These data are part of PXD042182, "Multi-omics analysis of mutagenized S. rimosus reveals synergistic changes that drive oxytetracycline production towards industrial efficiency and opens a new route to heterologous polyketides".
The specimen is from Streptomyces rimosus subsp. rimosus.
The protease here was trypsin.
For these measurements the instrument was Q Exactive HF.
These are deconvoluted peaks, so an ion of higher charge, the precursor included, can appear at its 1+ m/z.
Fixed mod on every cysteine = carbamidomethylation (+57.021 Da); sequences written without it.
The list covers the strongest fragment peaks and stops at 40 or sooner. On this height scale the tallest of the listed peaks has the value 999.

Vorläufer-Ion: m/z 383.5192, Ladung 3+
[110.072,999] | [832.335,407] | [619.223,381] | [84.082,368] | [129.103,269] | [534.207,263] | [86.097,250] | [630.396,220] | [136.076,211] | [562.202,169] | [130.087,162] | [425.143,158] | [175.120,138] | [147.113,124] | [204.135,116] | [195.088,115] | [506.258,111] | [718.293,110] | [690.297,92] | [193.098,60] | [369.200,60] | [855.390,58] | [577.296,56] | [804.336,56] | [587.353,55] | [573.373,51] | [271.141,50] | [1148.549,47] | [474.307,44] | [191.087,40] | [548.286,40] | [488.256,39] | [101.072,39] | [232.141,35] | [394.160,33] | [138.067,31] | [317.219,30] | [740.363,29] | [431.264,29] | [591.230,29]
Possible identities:
  HGDDHGVNLGK | 0.99
Modifications: none
Molecular formula: C47H73N17O17
Organism: Streptomyces rimosus
Fragment assignments:
147.113 y1
204.135 y2
317.219 y3
431.264 y4
587.353 y6
195.088 b2
425.143 b4
562.202 b5
619.223 b6
718.293 b7
832.335 b8
129.103 y1-H2O
130.087 y1-NH3
534.207 a5
591.230 a6
690.297 a7
804.336 a8
1148.549 precursor
271.141 int. GVN
84.082 Imm-K-NH3
86.097 Imm-L/I
110.072 Imm-H